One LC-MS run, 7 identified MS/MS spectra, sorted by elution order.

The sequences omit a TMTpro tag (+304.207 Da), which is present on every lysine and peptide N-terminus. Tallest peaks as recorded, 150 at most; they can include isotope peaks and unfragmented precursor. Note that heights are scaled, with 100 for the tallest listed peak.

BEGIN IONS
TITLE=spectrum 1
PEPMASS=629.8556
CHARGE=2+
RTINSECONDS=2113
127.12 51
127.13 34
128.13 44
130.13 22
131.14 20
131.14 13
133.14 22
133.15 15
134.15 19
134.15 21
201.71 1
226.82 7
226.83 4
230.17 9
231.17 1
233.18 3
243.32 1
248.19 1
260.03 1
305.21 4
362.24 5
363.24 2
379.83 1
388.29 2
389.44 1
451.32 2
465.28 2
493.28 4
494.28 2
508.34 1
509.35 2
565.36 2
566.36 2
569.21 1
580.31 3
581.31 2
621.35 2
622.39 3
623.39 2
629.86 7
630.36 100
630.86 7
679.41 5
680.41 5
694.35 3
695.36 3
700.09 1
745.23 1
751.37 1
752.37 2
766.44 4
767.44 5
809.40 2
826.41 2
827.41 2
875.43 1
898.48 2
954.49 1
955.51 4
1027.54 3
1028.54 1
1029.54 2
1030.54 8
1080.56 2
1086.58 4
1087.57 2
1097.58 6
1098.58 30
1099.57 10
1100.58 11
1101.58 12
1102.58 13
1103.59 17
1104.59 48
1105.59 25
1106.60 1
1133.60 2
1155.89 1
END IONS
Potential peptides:
* GMSGGGGK [0.90]
Mods: only the fixed ones; Backbone bonds with an ion: 7 of 7; Neutral mass: 1257.697 Da
Assigned peaks:
* 451.32 = y1
* 508.34 = y2
* 565.36 = y3
* 622.39 = y4
* 679.41 = y5
* 766.44 = y6
* 362.24 = b1
* 493.28 = b2
* 580.31 = b3
* 694.35 = b5
* 751.37 = b6
* 465.28 = a2
* 629.86 = precursor++
* 305.21 = intact tag
* 127.12 = reporter ion
* 127.13 = reporter ion
* 128.13 = reporter ion
* 130.13 = reporter ion
* 131.14 = reporter ion
* 131.14 = reporter ion
* 133.14 = reporter ion
* 133.15 = reporter ion
* 134.15 = reporter ion
* 134.15 = reporter ion
* 363.24 = b1 isotope
* 494.28 = b2 isotope

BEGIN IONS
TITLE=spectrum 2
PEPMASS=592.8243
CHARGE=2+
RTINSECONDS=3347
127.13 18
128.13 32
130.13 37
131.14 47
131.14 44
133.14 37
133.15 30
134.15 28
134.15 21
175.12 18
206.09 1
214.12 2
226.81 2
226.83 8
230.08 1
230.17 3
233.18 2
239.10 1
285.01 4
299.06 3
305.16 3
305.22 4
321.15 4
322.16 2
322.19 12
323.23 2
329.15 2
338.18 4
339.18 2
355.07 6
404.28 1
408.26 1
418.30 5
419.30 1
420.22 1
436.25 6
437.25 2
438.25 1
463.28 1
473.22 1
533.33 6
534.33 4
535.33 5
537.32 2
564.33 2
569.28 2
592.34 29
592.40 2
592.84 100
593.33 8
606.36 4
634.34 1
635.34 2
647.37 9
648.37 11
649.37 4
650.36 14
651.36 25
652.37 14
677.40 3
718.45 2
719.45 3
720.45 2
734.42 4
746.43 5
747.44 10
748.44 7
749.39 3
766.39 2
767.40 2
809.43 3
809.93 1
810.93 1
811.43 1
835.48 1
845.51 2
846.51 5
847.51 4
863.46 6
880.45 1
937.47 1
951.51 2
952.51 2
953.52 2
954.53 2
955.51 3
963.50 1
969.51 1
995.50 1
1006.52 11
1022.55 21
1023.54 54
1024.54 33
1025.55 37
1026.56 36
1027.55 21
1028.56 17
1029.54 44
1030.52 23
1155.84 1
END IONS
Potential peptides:
* MVAAGEFR [0.90]
Mods: only the fixed ones; Backbone bonds with an ion: 7 of 7; Neutral mass: 1183.634 Da
Assigned peaks:
* 175.12 = y1
* 322.19 = y2
* 749.39 = y7
* 436.25 = b1
* 535.33 = b2
* 606.36 = b3
* 677.40 = b4
* 734.42 = b5
* 863.46 = b6
* 305.16 = y2-NH3
* 408.26 = a1
* 305.22 = intact tag
* 127.13 = reporter ion
* 128.13 = reporter ion
* 130.13 = reporter ion
* 131.14 = reporter ion
* 131.14 = reporter ion
* 133.14 = reporter ion
* 133.15 = reporter ion
* 134.15 = reporter ion
* 134.15 = reporter ion
Probable second peptide in the scan: LDNVVYR (2+), giving y2 338.18, y3 437.25, b2 533.33, b3 647.37, y5 650.36, b4 746.43, b5 845.51

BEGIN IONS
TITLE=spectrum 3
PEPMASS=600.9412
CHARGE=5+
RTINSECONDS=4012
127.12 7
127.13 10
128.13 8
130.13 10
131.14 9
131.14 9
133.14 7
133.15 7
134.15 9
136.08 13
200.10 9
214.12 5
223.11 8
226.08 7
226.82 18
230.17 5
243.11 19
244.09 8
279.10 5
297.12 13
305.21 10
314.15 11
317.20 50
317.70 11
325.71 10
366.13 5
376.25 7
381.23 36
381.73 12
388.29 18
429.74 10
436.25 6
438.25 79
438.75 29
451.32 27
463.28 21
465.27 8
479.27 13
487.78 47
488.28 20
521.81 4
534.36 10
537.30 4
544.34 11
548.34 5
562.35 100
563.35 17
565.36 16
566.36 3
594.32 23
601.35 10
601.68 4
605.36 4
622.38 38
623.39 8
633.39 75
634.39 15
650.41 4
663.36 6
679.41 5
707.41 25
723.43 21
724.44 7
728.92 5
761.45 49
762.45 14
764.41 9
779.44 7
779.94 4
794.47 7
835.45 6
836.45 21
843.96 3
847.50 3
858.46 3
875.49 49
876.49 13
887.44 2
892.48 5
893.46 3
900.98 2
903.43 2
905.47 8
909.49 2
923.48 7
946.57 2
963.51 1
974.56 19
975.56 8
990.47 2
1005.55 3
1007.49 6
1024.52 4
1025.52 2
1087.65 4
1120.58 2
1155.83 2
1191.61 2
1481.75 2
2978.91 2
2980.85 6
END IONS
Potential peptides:
* ASVAQNVILNETKDDATGNK [0.99]
Mods: only the fixed ones; Backbone bonds with an ion: 19 of 19; Neutral mass: 2999.670 Da
Assigned peaks:
* 451.32 = y1
* 565.36 = y2
* 622.38 = y3
* 723.43 = y4
* 794.47 = y5
* 909.49 = y6
* 1024.52 = y7
* 728.92 = y8++
* 779.44 = y9++
* 843.96 = y10++
* 900.98 = y11++
* 376.25 = b1
* 463.28 = b2
* 562.35 = b3
* 633.39 = b4
* 761.45 = b5
* 875.49 = b6
* 974.56 = b7
* 1087.65 = b8
* 548.34 = y2-NH3
* 605.36 = y3-NH3
* 892.48 = y6-NH3
* 1007.49 = y7-NH3
* 835.45 = y10-NH3++
* 1005.55 = y13-NH3++
* 544.34 = b3-H2O
* 858.46 = b6-NH3
* 534.36 = a3
* 847.50 = a6
* 946.57 = a7
* 200.10 = AQ internal
* 214.12 = NV internal
* 226.08 = NE-H2O internal
* 243.11 = QN internal
* 244.09 = NE internal
* 314.15 = AQN internal
* 663.36 = KDD internal
* 764.41 = TKDD internal
* 305.21 = intact tag
* 127.12 = reporter ion
* 127.13 = reporter ion
* 128.13 = reporter ion
* 130.13 = reporter ion
* 131.14 = reporter ion
* 131.14 = reporter ion
* 133.14 = reporter ion
* 133.15 = reporter ion
* 134.15 = reporter ion
* 563.35 = b3 isotope
* 566.36 = y2 isotope
* 623.39 = y3 isotope
* 634.39 = b4 isotope
* 724.44 = y4 isotope
* 762.45 = b5 isotope
* 779.94 = y9++ isotope
* 876.49 = b6 isotope
* 975.56 = b7 isotope
* 1025.52 = y7 isotope

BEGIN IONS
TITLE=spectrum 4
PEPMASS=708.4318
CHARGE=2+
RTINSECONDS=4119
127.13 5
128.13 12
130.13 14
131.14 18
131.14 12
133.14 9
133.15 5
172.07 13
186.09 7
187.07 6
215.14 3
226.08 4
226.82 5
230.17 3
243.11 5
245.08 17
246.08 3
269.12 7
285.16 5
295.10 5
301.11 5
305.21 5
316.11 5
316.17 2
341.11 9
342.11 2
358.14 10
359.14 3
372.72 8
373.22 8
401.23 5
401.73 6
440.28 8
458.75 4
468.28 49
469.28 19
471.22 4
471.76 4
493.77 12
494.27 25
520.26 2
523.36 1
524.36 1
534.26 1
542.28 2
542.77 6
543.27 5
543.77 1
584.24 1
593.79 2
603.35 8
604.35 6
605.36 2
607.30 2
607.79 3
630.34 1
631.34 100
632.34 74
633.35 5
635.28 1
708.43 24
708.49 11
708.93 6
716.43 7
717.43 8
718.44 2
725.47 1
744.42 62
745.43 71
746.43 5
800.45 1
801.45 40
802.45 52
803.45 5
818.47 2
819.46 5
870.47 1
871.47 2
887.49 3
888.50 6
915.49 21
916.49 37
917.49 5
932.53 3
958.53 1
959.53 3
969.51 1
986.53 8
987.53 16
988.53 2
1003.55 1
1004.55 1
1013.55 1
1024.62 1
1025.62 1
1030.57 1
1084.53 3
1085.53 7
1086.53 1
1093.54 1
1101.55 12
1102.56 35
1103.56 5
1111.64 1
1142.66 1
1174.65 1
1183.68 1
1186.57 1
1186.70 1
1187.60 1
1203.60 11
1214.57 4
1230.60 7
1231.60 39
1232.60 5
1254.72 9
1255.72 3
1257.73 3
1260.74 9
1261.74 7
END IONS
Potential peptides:
* SLGEQIPLVR [0.90]
Mods: only the fixed ones; Backbone bonds with an ion: 5 of 9; Neutral mass: 1414.849 Da
Assigned peaks:
* 725.47 = y6
* 1024.62 = y9
* 819.46 = b5
* 932.53 = b6
* 1142.66 = b8
* 801.45 = b5-H2O
* 708.43 = precursor++
* 305.21 = intact tag
* 127.13 = reporter ion
* 128.13 = reporter ion
* 130.13 = reporter ion
* 131.14 = reporter ion
* 131.14 = reporter ion
* 133.14 = reporter ion
* 133.15 = reporter ion
* 708.93 = precursor++ isotope
* 1025.62 = y9 isotope

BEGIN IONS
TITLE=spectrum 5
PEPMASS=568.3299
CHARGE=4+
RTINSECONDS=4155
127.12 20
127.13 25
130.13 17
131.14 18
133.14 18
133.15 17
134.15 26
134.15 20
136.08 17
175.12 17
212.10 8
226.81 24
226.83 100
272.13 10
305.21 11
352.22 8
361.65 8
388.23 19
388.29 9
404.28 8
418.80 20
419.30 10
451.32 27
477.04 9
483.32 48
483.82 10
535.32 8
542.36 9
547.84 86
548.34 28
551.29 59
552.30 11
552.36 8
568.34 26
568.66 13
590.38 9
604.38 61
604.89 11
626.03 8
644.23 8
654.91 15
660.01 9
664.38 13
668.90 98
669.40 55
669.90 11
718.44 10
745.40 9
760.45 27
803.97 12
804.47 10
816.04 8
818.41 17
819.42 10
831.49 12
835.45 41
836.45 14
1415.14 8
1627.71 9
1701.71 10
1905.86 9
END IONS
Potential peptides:
* VKEELEVGNLYVNR [0.99]
Mods: only the fixed ones; Backbone bonds with an ion: 11 of 13; Neutral mass: 2269.290 Da
Assigned peaks:
* 175.12 = y1
* 388.23 = y3
* 551.29 = y4
* 664.38 = y5
* 835.45 = y7
* 404.28 = b1
* 418.80 = b2++
* 483.32 = b3++
* 547.84 = b4++
* 604.38 = b5++
* 668.90 = b6++
* 718.44 = b7++
* 803.97 = b9++
* 272.13 = y2-NH3
* 818.41 = y7-NH3
* 136.08 = Imm-Y
* 305.21 = intact tag
* 127.12 = reporter ion
* 127.13 = reporter ion
* 130.13 = reporter ion
* 131.14 = reporter ion
* 133.14 = reporter ion
* 133.15 = reporter ion
* 134.15 = reporter ion
* 134.15 = reporter ion
* 419.30 = b2++ isotope
* 483.82 = b3++ isotope
* 548.34 = b4++ isotope
* 552.30 = y4 isotope
* 604.89 = b5++ isotope
* 669.40 = b6++ isotope
* 669.90 = b6++ 2nd isotope
* 804.47 = b9++ isotope
* 836.45 = y7 isotope

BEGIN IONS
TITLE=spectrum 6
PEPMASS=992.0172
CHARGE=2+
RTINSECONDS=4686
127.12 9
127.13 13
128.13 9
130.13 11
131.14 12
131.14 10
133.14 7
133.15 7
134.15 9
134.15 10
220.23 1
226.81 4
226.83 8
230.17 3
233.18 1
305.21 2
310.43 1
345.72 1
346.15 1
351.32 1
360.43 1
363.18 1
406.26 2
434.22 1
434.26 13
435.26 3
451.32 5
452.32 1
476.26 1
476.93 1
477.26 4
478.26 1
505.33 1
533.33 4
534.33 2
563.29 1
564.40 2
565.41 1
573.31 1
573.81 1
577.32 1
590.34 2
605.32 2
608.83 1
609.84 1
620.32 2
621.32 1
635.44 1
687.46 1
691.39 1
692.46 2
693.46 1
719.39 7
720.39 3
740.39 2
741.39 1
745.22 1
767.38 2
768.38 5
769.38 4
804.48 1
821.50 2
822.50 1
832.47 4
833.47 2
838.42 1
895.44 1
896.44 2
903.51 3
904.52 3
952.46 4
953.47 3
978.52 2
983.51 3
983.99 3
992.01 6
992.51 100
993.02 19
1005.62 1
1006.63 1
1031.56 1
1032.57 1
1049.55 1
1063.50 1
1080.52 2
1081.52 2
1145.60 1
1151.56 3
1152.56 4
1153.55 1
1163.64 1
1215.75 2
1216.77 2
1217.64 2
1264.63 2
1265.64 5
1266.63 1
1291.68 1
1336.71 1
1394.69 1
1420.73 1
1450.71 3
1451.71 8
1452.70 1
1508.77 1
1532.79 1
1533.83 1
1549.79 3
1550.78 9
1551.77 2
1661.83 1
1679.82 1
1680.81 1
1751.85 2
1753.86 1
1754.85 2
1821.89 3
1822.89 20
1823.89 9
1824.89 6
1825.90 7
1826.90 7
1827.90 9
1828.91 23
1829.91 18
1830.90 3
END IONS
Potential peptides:
* EVGELAQGGAFGSIMGR [0.99]
Mods: only the fixed ones; Backbone bonds with an ion: 14 of 16; Neutral mass: 1982.020 Da
Assigned peaks:
* 363.18 = y3
* 476.26 = y4
* 563.29 = y5
* 620.32 = y6
* 767.38 = y7
* 838.42 = y8
* 895.44 = y9
* 952.46 = y10
* 1080.52 = y11
* 1151.56 = y12
* 1264.63 = y13
* 1450.71 = y15
* 1549.79 = y16
* 434.26 = b1
* 533.33 = b2
* 590.34 = b3
* 719.39 = b4
* 832.47 = b5
* 903.51 = b6
* 1031.56 = b7
* 1145.60 = b9
* 1420.73 = b12
* 346.15 = y3-NH3
* 1063.50 = y11-NH3
* 406.26 = a1
* 505.33 = a2
* 691.39 = a4
* 983.51 = precursor-NH3++
* 992.01 = precursor++
* 305.21 = intact tag
* 127.12 = reporter ion
* 127.13 = reporter ion
* 128.13 = reporter ion
* 130.13 = reporter ion
* 131.14 = reporter ion
* 131.14 = reporter ion
* 133.14 = reporter ion
* 133.15 = reporter ion
* 134.15 = reporter ion
* 134.15 = reporter ion
* 435.26 = b1 isotope
* 534.33 = b2 isotope
* 621.32 = y6 isotope
* 720.39 = b4 isotope
* 833.47 = b5 isotope
* 904.52 = b6 isotope
* 953.47 = y10 isotope
* 1032.57 = b7 isotope
* 1081.52 = y11 isotope
* 1152.56 = y12 isotope
Probable second peptide in the scan: GDQYPIALEGALK (2+), giving y1 451.32, b2 477.26, y2 564.40, b3 605.32, y3 635.44, y4 692.46, b4 768.38, y5 821.50, b6 978.52, y7 1005.62, b7 1049.55, y9 1215.75, b9 1291.68

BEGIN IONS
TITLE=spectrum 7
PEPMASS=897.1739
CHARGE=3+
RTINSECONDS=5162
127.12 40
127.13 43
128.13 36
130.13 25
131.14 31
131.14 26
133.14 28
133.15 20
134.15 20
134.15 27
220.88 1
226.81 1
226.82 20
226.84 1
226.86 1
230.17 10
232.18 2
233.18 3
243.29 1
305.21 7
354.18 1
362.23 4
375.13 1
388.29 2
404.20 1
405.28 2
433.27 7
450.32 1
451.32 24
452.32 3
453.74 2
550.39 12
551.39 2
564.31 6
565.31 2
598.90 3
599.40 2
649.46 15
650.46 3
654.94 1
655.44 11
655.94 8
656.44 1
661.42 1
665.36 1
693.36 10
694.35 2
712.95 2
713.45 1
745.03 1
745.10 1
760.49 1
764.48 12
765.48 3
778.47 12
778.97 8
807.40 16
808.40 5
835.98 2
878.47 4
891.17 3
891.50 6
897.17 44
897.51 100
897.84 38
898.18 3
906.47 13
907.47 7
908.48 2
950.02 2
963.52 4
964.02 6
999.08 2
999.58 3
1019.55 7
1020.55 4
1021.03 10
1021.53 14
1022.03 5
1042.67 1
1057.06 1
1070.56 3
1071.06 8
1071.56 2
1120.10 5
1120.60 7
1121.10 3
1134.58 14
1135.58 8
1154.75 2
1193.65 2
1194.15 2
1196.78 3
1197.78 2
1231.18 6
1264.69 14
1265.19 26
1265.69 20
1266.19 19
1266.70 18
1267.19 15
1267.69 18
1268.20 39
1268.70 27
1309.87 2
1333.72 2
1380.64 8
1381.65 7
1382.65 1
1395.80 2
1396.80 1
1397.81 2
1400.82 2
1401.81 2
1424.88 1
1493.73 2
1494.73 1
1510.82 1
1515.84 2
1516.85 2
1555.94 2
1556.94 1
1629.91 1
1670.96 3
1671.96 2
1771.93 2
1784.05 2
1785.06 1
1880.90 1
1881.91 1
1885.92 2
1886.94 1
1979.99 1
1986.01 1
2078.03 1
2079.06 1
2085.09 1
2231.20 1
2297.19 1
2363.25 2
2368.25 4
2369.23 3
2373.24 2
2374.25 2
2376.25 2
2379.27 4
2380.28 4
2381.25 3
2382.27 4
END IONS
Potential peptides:
* GAMENVIDMDLKDVVK [0.99]
Mods: only the fixed ones; Backbone bonds with an ion: 15 of 15; Neutral mass: 2688.500 Da
Assigned peaks:
* 451.32 = y1
* 550.39 = y2
* 649.46 = y3
* 764.48 = y4
* 1196.78 = y5
* 598.90 = y5++
* 1309.87 = y6
* 655.44 = y6++
* 712.95 = y7++
* 1555.94 = y8
* 778.47 = y8++
* 1670.96 = y9
* 835.98 = y9++
* 1784.05 = y10
* 999.08 = y12++
* 362.23 = b1
* 433.27 = b2
* 564.31 = b3
* 693.36 = b4
* 807.40 = b5
* 906.47 = b6
* 1019.55 = b7
* 1134.58 = b8
* 1380.64 = b10
* 1493.73 = b11
* 963.52 = b12++
* 1021.03 = b13++
* 1070.56 = b14++
* 1120.10 = b15++
* 405.28 = a2
* 665.36 = a4
* 878.47 = a6
* 891.17 = precursor-H2O+++
* 897.17 = precursor+++
* 375.13 = MEN internal
* 661.42 = DLK internal
* 760.49 = LKDV internal
* 305.21 = intact tag
* 127.12 = reporter ion
* 127.13 = reporter ion
* 128.13 = reporter ion
* 130.13 = reporter ion
* 131.14 = reporter ion
* 131.14 = reporter ion
* 133.14 = reporter ion
* 133.15 = reporter ion
* 134.15 = reporter ion
* 134.15 = reporter ion
* 452.32 = y1 isotope
* 551.39 = y2 isotope
* 565.31 = b3 isotope
* 599.40 = y5++ isotope
* 650.46 = y3 isotope
* 655.94 = y6++ isotope
* 656.44 = y6++ 2nd isotope
* 713.45 = y7++ isotope
* 765.48 = y4 isotope
* 778.97 = y8++ isotope
* 808.40 = b5 isotope
* 891.50 = precursor-H2O+++ isotope
* 897.51 = precursor+++ isotope
* 897.84 = precursor+++ 2nd isotope
* 898.18 = precursor+++ 3rd isotope
* 907.47 = b6 isotope
* 908.48 = b6 2nd isotope
* 964.02 = b12++ isotope
* 999.58 = y12++ isotope
* 1020.55 = b7 isotope
* 1021.53 = b13++ isotope
* 1022.03 = b13++ 2nd isotope
* 1120.60 = b15++ isotope
* 1121.10 = b15++ 2nd isotope
* 1135.58 = b8 isotope
* 1197.78 = y5 isotope
* 1381.65 = b10 isotope
* 1382.65 = b10 2nd isotope
* 1494.73 = b11 isotope
* 1556.94 = y8 isotope
* 1671.96 = y9 isotope
* 1785.06 = y10 isotope

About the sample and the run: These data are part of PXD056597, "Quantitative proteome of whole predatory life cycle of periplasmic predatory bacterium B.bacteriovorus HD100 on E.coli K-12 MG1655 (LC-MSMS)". The sample under study is from Bdellovibrio bacteriovorus HD100. Experimental condition: strain: HD100 and K-12 MG1655; material: cell pellet; genotype: wild type; medium: Ca/HEPES buffer. The sample was digested using trypsin. Spectra were acquired on Orbitrap Fusion Lumos.